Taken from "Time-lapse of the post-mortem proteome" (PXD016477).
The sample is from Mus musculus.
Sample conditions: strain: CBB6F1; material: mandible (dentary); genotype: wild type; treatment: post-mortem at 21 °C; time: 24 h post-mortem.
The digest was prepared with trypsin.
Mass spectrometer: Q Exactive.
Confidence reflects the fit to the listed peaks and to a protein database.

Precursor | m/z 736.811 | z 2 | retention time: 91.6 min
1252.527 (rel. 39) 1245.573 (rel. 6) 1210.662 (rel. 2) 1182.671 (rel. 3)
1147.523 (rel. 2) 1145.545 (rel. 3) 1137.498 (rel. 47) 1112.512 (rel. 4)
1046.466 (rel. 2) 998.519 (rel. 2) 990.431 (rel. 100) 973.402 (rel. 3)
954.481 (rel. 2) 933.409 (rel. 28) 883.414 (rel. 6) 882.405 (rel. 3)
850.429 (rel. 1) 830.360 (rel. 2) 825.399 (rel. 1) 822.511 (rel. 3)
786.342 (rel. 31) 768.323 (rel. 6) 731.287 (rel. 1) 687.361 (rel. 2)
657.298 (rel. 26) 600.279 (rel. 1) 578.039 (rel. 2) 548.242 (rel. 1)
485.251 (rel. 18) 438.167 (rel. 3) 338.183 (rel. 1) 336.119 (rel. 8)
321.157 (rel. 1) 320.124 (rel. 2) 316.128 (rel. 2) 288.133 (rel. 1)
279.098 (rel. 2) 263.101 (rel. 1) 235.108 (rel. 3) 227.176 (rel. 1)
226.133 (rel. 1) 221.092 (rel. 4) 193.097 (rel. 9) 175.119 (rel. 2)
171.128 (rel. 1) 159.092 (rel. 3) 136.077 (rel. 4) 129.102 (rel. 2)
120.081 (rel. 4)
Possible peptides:
* GYDFGFEGDFYR (99%)
Modified residues: none
Calculated monoisotopic mass: 1471.6044 Da
Bond coverage: 10 of 11
From protein: Collagen alpha-2(I) chain (Col1a2, Q01149)
Residues: 1113-1124
Species: Mus musculus
Termini: one end was not made by the enzyme
Order not fixed by the main ion series: G1-Y2
Annotated peaks: {"imm F": 120.081, "imm Y": 136.077, "y1": 175.119, "a2": 193.097, "b2": 221.092, "internal-DF-CO": 235.108, "internal-DF": 263.101, "internal-YD": 279.098, "internal-DFG": 320.124, "y2-NH3": 321.157, "b3": 336.119, "y2": 338.183, "y3": 485.251, "y4": 600.279, "y5": 657.298, "y6": 786.342, "y7": 933.409, "y8-NH3": 973.402, "y8": 990.431, "y9": 1137.498, "y10": 1252.527}